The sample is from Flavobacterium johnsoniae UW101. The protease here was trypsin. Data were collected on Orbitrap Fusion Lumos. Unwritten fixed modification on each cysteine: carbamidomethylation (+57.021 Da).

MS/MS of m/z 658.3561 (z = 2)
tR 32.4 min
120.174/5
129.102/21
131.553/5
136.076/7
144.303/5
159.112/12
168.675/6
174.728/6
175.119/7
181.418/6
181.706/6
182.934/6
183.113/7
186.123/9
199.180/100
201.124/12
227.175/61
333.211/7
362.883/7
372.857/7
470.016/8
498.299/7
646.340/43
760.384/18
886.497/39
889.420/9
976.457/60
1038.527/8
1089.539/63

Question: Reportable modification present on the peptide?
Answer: No modifications to list.

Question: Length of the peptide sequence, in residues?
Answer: It has 12 residues.

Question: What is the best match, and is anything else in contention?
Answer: LILSENPSESVK
Confidence in the match: 99%

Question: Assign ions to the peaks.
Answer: y1-H2O (129.102), int(LS-H2O) (183.113), a2 (199.180), int(LS) (201.124), b2 (227.175), y3 (333.211), y6 (646.340), y7 (760.384), y8 (889.420), y9 (976.457), y10 (1089.539)